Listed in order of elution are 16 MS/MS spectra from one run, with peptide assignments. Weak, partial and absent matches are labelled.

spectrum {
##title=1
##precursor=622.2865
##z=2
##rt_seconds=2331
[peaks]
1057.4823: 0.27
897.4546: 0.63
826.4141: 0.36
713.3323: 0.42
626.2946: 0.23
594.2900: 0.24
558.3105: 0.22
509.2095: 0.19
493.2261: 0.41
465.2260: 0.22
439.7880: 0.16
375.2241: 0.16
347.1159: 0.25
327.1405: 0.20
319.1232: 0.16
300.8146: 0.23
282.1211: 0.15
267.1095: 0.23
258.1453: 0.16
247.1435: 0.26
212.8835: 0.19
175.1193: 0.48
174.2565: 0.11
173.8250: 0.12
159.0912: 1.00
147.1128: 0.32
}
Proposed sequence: WC(+57.02)ALSH(+57.02)QER
Reliability: 65%
Close rivals: WC(+57.02)ALSHQE(+57.02)R 5%
Too few site-determining ions to place the modification firmly.
Matched peaks (best match): imm W (159.0912), y1 (175.1193), int(SH(+57.02)) (282.1211), a2 (319.1232), b2 (347.1159), y4 (626.2946), y5 (713.3323), y6 (826.4141), y7 (897.4546), y8 (1057.4823)

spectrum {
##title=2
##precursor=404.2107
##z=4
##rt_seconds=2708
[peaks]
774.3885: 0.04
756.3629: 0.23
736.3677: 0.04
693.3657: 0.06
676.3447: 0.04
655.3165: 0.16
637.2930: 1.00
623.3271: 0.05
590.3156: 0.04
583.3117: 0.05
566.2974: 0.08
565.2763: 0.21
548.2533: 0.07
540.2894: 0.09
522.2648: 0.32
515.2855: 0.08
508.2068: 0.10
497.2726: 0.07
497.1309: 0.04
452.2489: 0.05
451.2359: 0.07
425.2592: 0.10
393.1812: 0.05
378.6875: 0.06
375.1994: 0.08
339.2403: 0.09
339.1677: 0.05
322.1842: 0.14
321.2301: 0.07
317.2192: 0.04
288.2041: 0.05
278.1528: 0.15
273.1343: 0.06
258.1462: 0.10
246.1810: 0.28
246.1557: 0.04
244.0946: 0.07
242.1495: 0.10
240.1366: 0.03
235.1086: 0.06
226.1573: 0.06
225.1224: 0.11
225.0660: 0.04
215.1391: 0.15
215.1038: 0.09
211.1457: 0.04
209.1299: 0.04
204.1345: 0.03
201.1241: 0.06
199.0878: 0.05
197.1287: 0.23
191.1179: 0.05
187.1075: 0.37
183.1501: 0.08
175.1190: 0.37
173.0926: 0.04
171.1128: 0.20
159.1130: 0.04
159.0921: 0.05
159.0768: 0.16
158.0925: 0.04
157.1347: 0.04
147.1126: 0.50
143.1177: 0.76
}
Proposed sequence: KPLEDEKC(+57.02)VES(-18.01)AVK
Reliability: 50%
Close rivals: KPLEDEKC(+57.02)VE(-18.01)SAVK 40%
Too few site-determining ions to place the modification firmly.
Matched peaks (best match): y1 (147.1126), y3^2+ (159.1130), b2-NH3 (209.1299), b2 (226.1573), int(S(-18.01)AV) (240.1366), y2 (246.1810), y5^2+ (258.1462), y3 (317.2192), b3-H2O (321.2301), b3 (339.2403), y7-H2O^2+ (378.6875), y5-H2O (497.2726), y5 (515.2855), b5 (583.3117), y7-H2O (756.3629), y7 (774.3885)

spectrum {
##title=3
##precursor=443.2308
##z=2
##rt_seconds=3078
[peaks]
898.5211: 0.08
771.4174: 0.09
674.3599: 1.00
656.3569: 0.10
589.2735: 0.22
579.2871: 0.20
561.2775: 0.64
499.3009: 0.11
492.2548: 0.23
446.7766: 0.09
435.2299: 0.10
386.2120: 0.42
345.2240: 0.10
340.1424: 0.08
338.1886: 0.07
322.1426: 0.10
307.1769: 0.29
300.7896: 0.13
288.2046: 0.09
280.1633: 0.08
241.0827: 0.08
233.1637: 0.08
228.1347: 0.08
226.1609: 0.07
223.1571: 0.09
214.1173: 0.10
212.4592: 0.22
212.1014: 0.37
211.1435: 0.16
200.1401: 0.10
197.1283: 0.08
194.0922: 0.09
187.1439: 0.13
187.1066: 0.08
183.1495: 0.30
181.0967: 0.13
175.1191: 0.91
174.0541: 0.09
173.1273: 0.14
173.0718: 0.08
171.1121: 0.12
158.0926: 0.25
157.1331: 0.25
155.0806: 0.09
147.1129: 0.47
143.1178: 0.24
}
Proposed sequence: GGPLS(-18.01)GPYR
Reliability: 90%
Matched peaks: int(GP) (155.0806), y1-NH3 (158.0926), y1 (175.1191), int(PL-CO) (183.1495), b3-H2O (194.0922), int(PL) (211.1435), b3 (212.1014), int(PLS(-18.01)) (280.1633), b4-H2O (307.1769), y2 (338.1886), y7^2+ (386.2120), y3 (435.2299), y4 (492.2548), y5 (561.2775), y6-H2O (656.3569), y6 (674.3599), y7 (771.4174)

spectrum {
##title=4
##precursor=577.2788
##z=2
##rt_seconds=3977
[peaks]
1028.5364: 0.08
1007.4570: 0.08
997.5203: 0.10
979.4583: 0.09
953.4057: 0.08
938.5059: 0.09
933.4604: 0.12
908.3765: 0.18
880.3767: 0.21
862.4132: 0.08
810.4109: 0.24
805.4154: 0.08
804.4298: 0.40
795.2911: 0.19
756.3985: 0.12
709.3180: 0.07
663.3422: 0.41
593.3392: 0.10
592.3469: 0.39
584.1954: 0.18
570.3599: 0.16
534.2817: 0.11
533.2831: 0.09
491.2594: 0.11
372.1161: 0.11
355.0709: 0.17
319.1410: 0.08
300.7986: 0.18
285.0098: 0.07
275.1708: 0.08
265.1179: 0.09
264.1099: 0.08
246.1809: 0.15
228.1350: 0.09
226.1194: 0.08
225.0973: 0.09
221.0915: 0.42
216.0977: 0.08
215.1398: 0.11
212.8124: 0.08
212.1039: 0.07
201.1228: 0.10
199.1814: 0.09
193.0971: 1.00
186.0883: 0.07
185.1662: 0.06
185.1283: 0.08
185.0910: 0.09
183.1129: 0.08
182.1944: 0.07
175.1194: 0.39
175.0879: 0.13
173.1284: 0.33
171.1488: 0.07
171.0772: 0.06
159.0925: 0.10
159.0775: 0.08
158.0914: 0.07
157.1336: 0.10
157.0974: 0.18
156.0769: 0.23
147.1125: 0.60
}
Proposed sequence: GYEPDPNIVK + a sodium ion in place of a proton (+21.982 Da) (site open)
Reliability: 90%
Matched peaks: y1 (147.1125), a2 (193.0971), b2 (221.0915), y2 (246.1809), y5 (570.3599), b5 (584.1954), b7 (795.2911), a8 (880.3767), b8 (908.3765), y8 (933.4604)

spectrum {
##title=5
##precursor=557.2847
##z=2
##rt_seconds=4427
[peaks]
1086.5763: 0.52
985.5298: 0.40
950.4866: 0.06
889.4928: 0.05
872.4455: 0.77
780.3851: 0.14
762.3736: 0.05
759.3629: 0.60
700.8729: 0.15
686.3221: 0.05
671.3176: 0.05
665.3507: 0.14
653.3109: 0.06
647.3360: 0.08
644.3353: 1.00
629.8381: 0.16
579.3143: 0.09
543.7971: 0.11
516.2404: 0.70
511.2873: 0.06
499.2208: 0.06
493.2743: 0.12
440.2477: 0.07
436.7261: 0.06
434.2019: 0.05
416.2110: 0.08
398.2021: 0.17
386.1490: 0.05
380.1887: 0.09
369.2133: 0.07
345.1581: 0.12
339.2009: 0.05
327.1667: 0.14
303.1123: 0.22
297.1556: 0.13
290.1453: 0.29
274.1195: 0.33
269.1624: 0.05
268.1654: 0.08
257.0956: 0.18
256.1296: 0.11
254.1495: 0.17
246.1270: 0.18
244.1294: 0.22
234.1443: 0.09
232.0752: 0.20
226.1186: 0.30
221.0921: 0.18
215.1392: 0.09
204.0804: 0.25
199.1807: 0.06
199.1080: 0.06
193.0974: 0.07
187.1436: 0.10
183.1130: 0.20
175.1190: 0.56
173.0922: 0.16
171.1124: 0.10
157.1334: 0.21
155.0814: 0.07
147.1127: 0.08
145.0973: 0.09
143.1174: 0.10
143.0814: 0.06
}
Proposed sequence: YGLGATVW(+31.99)SK
Reliability: 90%
Matched peaks: y1 (147.1127), a2 (193.0974), b2 (221.0921), y2 (234.1443), y3-H2O (434.2019), b7-H2O (644.3353), y7-H2O (762.3736), y7 (780.3851), y9 (950.4866)

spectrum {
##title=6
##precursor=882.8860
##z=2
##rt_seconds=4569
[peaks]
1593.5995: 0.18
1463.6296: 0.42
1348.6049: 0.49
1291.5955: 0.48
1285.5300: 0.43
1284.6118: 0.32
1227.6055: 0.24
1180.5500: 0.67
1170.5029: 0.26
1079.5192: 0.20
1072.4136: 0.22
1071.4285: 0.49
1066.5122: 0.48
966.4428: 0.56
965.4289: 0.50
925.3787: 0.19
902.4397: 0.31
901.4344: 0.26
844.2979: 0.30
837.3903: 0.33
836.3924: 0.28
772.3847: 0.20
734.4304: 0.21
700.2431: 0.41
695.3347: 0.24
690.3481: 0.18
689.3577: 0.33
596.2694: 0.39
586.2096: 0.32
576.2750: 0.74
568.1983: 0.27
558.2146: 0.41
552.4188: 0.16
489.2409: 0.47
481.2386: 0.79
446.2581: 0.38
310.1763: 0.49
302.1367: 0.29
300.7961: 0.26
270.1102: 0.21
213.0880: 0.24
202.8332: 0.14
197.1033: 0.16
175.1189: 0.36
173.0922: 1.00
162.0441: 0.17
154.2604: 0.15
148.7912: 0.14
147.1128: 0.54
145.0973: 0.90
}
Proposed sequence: unknown

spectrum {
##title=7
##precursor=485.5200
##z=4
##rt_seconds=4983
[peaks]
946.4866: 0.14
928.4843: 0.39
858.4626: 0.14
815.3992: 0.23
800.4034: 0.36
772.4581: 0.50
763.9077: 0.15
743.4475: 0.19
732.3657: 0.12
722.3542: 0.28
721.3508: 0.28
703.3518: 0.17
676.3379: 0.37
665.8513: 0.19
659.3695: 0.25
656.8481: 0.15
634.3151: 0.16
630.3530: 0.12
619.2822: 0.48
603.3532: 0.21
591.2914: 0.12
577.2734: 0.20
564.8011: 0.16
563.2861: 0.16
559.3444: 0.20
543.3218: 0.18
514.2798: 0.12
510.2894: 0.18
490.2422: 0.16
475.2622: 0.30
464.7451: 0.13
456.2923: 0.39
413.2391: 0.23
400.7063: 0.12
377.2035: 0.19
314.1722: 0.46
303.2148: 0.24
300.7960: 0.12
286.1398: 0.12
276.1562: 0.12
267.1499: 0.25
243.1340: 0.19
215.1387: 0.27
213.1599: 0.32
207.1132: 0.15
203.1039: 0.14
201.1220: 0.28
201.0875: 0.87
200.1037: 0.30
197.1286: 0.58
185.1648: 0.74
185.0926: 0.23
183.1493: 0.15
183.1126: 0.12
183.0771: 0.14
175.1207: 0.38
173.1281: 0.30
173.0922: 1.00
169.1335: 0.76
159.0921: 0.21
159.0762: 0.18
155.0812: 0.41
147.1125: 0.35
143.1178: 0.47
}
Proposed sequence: AEIVPVTTTVLD(-18.01)DKGDRK
Reliability: 45%
Close rivals: AEIVPVTTTVLDD(-18.01)KGDRK 45%
Too few site-determining ions to place the modification firmly.
Matched peaks (best match): y1 (147.1125), y4^3+ (159.0921), a2 (173.0922), b2-H2O (183.0771), b2 (201.0875), y2 (303.2148), b3 (314.1722), b4 (413.2391), y8^2+ (464.7451), y4 (475.2622), b5 (510.2894), y9^2+ (514.2798), y10^2+ (564.8011), y5 (603.3532), y12-H2O^2+ (656.8481), y12^2+ (665.8513), y14^2+ (763.9077), y7 (815.3992), y8 (928.4843)

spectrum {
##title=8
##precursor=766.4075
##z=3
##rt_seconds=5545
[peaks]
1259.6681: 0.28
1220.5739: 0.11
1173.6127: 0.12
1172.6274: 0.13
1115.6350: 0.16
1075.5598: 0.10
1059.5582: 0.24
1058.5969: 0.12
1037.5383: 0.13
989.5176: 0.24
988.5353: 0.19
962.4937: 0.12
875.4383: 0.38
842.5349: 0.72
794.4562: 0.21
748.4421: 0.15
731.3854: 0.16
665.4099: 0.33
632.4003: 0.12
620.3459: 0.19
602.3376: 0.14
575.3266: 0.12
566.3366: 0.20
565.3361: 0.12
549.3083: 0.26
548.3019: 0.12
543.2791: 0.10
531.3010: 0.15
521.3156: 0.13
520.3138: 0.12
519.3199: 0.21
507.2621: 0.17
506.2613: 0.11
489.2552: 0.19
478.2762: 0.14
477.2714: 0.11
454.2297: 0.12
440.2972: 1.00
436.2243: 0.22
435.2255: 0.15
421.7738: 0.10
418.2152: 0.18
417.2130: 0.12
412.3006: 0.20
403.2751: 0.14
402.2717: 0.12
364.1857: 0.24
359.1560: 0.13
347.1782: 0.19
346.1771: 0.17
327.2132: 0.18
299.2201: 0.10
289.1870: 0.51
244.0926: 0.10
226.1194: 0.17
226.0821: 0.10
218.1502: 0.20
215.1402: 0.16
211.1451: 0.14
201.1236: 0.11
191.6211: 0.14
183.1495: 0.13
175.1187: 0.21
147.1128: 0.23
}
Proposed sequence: RAVLPQENEGSGSEPLITGTLK isolated at M+1
Reliability: 98%
Matched peaks: y1 (147.1128), y4-NH3^2+ (201.1236), a3 (299.2201), b3 (327.2132), a4 (412.3006), y8^2+ (421.7738), b4 (440.2972), y5 (519.3199), b5-NH3 (520.3138), b5-NH3 iso1 (521.3156), y11-H2O^2+ (549.3083), y6 (632.4003), b6 (665.4099), b7 (794.4562), y8 (842.5349), b9 (1037.5383), y10 (1058.5969), b21^2+ (1075.5598), y11 (1115.6350), y13 (1259.6681)

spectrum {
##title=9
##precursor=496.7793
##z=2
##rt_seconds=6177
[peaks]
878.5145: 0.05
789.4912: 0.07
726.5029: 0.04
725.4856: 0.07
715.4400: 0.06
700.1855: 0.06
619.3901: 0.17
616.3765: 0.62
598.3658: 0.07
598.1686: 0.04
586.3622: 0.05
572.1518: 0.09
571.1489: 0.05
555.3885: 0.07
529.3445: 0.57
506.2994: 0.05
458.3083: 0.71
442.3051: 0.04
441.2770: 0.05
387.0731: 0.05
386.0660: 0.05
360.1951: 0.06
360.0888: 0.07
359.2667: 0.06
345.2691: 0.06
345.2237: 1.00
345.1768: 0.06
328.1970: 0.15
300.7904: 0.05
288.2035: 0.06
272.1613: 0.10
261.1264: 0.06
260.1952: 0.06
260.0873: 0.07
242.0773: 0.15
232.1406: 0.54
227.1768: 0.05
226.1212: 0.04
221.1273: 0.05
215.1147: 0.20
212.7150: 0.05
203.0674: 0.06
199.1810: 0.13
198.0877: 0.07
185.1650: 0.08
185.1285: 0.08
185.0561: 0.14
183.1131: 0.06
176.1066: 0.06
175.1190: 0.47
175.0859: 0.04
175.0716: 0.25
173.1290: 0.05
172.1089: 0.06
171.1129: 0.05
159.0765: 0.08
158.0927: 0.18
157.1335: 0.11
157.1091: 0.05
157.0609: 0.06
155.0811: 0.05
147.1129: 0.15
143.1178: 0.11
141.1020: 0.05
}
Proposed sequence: DSGILM(+15.99)VLK isolated at M+1
Reliability: 99%
Matched peaks: y1 (147.1129), a2 (175.0716), b2-H2O (185.0561), b2 (203.0674), b3-H2O (242.0773), b3 (260.0873), y2 (260.1952), y3 (359.2667), y4-CH4SO (442.3051), y4 (506.2994), y5-CH4SO (555.3885), y5 (619.3901), y6-NH3 (715.4400), y7 (789.4912)

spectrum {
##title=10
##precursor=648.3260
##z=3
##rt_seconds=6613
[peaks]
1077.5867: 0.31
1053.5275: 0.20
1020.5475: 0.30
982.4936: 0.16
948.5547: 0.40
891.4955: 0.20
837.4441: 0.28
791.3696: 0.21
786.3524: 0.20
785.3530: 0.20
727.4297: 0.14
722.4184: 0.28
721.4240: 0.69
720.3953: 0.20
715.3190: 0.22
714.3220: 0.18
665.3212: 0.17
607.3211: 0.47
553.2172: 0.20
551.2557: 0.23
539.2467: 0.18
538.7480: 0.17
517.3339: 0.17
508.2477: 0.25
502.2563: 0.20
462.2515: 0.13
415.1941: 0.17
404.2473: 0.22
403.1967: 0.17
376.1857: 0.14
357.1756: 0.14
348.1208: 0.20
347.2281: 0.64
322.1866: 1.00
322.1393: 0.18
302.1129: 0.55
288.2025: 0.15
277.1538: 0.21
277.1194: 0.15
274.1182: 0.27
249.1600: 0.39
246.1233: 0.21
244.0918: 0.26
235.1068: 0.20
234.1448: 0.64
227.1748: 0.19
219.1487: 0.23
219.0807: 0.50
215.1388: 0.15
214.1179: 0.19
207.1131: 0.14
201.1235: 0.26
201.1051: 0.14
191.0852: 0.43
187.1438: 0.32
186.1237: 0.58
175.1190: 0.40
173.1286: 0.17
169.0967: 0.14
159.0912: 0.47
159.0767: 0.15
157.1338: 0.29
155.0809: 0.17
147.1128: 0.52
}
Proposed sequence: MGSLAHGHVADFLVADFR
Reliability: 99%
Matched peaks: y1 (175.1190), y2 (322.1866), y4 (508.2477), b11^2+ (538.7480), b11^2+ iso1 (539.2467), y5 (607.3211), y12-NH3^2+ (665.3212), y6 (720.3953), b8 (791.3696), y8 (982.4936), y9 (1053.5275)

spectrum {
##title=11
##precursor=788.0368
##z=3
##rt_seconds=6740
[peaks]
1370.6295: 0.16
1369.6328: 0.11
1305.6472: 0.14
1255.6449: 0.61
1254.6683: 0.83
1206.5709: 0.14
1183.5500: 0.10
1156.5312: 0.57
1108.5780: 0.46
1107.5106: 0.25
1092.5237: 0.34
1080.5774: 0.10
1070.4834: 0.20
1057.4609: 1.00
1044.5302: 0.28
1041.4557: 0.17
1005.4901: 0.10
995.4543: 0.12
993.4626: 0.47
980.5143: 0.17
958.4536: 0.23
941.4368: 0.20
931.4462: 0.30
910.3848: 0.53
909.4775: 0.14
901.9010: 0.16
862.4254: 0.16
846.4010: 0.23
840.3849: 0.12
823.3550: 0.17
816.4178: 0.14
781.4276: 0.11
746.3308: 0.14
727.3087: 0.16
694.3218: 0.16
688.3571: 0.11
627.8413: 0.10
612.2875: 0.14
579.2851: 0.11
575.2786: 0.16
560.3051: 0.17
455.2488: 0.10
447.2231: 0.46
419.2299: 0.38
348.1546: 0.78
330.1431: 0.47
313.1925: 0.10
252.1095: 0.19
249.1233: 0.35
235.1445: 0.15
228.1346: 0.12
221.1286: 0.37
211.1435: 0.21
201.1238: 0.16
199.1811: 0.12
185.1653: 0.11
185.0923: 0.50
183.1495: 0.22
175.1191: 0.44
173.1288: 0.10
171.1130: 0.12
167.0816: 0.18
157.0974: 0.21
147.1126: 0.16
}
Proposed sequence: PSYVLSGSAMNVVFSEDEM(+15.99)KR
Reliability: 90%
Matched peaks: a2 (157.0974), b2-H2O (167.0816), int(LS-CO) (173.1288), y1 (175.1191), b2 (185.0923), int(LS) (201.1238), b3-H2O (330.1431), b3 (348.1546), a4 (419.2299), b4 (447.2231), b5 (560.3051), y4 (579.2851), y5 (694.3218), y6 (823.3550), b9 (862.4254), y16^2+ (901.9010), y7 (910.3848), y17^2+ (958.4536), b10 (993.4626), y8 (1057.4609), y9-CH4SO (1092.5237), b11 (1107.5106), y9 (1156.5312), b12 (1206.5709), b13 (1305.6472), y11 (1369.6328), y11 iso1 (1370.6295)

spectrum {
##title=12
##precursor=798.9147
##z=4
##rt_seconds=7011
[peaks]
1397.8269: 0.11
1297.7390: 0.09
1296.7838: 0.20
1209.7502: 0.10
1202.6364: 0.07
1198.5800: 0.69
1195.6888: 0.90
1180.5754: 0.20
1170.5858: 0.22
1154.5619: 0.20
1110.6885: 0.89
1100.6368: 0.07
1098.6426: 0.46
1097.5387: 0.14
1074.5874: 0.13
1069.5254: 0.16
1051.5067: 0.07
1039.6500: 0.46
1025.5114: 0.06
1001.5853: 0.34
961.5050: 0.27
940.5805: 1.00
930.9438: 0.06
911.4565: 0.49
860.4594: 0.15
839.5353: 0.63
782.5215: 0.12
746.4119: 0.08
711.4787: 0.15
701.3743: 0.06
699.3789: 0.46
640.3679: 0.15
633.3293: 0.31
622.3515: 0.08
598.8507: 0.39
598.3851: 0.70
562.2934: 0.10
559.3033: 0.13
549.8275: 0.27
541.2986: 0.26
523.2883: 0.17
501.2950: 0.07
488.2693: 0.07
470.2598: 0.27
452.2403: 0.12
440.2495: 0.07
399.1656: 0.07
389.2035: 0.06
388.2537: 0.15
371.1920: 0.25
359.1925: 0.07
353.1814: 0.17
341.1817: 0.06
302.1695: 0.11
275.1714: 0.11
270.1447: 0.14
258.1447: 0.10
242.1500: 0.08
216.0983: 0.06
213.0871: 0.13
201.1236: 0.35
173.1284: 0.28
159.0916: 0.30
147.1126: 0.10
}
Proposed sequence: LDKFAAEH(+57.02)TIFASNTSSLQITNIANATTR
Reliability: 15%
Close rivals: LDK(+57.02)FAAEHTIFASNTSSLQITNIANATTR 10%; (+57.02)-LDKFAAEHTIFASNTSSLQITNIANATTR 5%
Too few site-determining ions to place the modification firmly.
Matched peaks (best match): a2 (201.1236), y5 (562.2934), y6 (633.3293), y7 (746.4119), y8 (860.4594), b17-NH3^2+ (930.9438), y9 (961.5050), b19-NH3^2+ (1051.5067), y10 (1074.5874), y11 (1202.6364)

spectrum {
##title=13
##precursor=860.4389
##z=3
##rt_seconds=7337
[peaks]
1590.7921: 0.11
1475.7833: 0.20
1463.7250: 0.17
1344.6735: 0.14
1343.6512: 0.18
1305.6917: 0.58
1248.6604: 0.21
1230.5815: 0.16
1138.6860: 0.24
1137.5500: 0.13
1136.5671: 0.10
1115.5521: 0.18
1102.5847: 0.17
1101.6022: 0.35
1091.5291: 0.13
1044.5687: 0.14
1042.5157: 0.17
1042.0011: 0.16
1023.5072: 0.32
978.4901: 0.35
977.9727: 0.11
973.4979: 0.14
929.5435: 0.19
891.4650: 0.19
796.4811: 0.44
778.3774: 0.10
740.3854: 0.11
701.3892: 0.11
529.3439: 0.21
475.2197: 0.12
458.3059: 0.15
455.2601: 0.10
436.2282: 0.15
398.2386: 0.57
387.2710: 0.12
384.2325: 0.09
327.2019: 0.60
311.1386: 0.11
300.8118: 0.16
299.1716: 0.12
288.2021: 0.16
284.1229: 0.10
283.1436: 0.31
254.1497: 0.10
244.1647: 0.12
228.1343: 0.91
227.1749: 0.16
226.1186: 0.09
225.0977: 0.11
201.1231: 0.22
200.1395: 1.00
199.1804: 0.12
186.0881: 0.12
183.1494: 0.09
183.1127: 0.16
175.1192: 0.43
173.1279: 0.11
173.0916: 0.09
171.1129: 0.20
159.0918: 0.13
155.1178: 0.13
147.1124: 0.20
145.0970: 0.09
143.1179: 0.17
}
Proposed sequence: NIVAVGAGFC(+57.02)DGLGFGDNTK(+57.02)AAVIR
Reliability: 70%
Matched peaks: int(VA-CO) (143.1179), int(VA) (171.1129), y1 (175.1192), int(GAG) (186.0881), a2 (200.1395), b2 (228.1343), y2 (288.2021), int(AVGA) (299.1716), b3 (327.2019), y3 (387.2710), b4 (398.2386), y4 (458.3059), y5 (529.3439), y13-NH3^2+ (701.3892), y8 (929.5435), y18^2+ (977.9727), y20^2+ (1042.0011), y9 (1044.5687), y21^2+ (1091.5291), y10 (1101.6022), b23-H2O^2+ (1137.5500), y11 (1248.6604), y12 (1305.6917), y14 (1475.7833), y15 (1590.7921)

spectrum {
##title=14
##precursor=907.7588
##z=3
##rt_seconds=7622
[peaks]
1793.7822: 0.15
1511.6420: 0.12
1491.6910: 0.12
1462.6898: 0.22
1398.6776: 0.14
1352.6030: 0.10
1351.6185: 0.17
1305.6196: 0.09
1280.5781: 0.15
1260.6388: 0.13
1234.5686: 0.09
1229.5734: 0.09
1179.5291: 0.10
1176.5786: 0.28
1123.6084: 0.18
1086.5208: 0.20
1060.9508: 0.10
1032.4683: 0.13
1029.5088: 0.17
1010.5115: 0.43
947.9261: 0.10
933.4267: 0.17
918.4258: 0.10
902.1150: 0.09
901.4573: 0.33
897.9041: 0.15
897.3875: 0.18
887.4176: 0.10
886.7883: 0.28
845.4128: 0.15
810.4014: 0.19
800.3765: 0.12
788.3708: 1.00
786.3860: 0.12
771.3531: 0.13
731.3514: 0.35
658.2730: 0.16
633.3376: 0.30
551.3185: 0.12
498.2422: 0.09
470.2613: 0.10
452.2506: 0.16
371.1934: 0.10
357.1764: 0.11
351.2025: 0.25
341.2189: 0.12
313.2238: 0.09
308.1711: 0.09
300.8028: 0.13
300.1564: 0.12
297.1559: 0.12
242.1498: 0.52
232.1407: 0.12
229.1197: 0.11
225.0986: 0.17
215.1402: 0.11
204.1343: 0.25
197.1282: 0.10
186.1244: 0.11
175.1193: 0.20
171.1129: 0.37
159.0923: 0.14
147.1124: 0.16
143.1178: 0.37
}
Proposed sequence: GIAVEIQDTPNAC(+57.02)ATFNFLC(+57.02)HEGR isolated at M+1
Reliability: 99%
Matched peaks: a2 (143.1178), b2 (171.1129), y1 (175.1193), y2 (232.1407), b3 (242.1498), int(AVE) (300.1564), a4 (313.2238), b4 (341.2189), int(IQD) (357.1764), int(EIQ) (371.1934), b5-H2O (452.2506), b5 (470.2613), y4 (498.2422), y5 (658.2730), y6 (771.3531), y15^2+ (897.3875), y7 (918.4258), y16^2+ (947.9261), y8 (1032.4683), y18-NH3^2+ (1060.9508), y9 (1179.5291), y10 (1280.5781), y11 (1351.6185), b13-NH3 (1352.6030), y12 (1511.6420), y15 (1793.7822)

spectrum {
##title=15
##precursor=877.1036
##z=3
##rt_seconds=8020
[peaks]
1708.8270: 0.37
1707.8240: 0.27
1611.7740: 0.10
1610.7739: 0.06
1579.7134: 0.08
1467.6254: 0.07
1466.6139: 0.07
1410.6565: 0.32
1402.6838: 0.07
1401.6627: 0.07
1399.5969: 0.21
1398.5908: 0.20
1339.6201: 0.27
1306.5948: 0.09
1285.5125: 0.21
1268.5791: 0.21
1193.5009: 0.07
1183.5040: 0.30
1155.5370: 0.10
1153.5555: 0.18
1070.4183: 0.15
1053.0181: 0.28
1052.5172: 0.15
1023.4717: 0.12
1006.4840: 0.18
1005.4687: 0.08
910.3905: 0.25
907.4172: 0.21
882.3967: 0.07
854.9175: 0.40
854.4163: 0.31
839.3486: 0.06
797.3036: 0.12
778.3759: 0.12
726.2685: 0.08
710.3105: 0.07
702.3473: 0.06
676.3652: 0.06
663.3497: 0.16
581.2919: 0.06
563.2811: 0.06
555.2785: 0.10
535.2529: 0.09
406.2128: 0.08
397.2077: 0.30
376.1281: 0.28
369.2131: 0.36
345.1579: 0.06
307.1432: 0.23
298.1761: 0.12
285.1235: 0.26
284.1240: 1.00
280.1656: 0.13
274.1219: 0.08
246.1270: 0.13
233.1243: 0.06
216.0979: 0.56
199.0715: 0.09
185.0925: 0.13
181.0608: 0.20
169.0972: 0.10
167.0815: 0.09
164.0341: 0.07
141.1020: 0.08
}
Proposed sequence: not identified

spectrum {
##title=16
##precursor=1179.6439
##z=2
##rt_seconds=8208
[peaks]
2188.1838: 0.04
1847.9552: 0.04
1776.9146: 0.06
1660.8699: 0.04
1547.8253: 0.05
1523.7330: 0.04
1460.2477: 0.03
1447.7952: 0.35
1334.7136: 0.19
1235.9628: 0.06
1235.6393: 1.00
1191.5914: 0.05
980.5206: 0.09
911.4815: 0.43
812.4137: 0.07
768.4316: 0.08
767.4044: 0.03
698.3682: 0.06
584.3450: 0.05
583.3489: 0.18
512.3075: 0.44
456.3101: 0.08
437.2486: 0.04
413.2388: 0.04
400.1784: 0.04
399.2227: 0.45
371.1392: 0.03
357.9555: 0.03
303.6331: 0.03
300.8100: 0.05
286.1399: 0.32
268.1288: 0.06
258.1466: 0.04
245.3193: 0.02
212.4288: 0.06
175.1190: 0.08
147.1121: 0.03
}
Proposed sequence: (+27.99)-GTVLLADNVIVPGTPDFLAYVR
Reliability: 90%
Matched peaks: y1 (175.1190), a3 (258.1466), b3-H2O (268.1288), b3 (286.1399), b4 (399.2227), int(LLAD) (413.2388), y3 (437.2486), b5 (512.3075), b6 (583.3489), b7 (698.3682), y6 (768.4316), b8 (812.4137), b9 (911.4815), y8 (980.5206), y11 (1235.6393), y12 (1334.7136), y13 (1447.7952)

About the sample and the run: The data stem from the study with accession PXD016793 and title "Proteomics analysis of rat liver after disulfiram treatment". Organism of origin: Rattus norvegicus. Sample conditions: strain: Sprague-Dawley; material: liver; treatment: disulfiram; dose: 100 mg/kg body weight; medium: standard diet; time: 12 weeks. Peptides were produced with trypsin as the protease. Fragmentation was carried out by HCD, with Q Exactive as the instrument.